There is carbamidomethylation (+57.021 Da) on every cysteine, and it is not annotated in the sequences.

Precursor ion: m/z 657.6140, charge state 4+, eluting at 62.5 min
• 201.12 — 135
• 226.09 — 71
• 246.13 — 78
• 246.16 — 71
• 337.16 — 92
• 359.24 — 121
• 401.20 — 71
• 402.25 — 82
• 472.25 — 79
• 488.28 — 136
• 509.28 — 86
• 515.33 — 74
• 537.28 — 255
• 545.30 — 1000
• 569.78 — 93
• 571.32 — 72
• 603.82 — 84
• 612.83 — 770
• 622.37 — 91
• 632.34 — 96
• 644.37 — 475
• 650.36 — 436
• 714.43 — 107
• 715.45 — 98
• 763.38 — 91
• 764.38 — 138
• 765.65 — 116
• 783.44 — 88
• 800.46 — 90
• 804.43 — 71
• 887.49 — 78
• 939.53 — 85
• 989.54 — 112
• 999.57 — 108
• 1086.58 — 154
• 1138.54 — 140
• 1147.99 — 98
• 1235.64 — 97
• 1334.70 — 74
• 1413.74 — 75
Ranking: {"SLAQHIPGPGGIEGVKGAASGVVGELAR": "highly likely, 90%"}
Modifications: none; Precursor error: +3.0 ppm; Observed mass: 2626.427 Da; Stretches of unproven order: S1-L2, A3-H5, P7-G8, P9-V15, G17-A19, G21-V22, A27-R28
Peak labels:
• 201.12 — 135 [b2]
• 226.09 — 71 [?]
• 246.13 — 78 [?]
• 246.16 — 71 [y2]
• 337.16 — 92 [int AQH]
• 359.24 — 121 [y3]
• 401.20 — 71 [?]
• 402.25 — 82 [?]
• 472.25 — 79 [?]
• 488.28 — 136 [y4]
• 509.28 — 86 [a5]
• 515.33 — 74 [?]
• 537.28 — 255 [b5]
• 545.30 — 1000 [y5]
• 569.78 — 93 [?]
• 571.32 — 72 [?]
• 603.82 — 84 [?]
• 612.83 — 770 [?]
• 622.37 — 91 [a6]
• 632.34 — 96 [?]
• 644.37 — 475 [y6]
• 650.36 — 436 [b6]
• 714.43 — 107 [?]
• 715.45 — 98 [?]
• 763.38 — 91 [?]
• 764.38 — 138 [?]
• 765.65 — 116 [?]
• 783.44 — 88 [y8-NH3]
• 800.46 — 90 [y8]
• 804.43 — 71 [b8]
• 887.49 — 78 [y9]
• 939.53 — 85 [?]
• 989.54 — 112 [y22²⁺]
• 999.57 — 108 [?]
• 1086.58 — 154 [y12]
• 1138.54 — 140 [?]
• 1147.99 — 98 [?]
• 1235.64 — 97 [?]
• 1334.70 — 74 [?]
• 1413.74 — 75 [b15]

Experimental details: Organism: Homo sapiens. Conditions of this sample: clinical group: rheumatoid arthritis; material: CD14+ monocytes; method: LC-MS/MS Q Exactive. The digest was prepared with trypsin. Ions fragmented via HCD.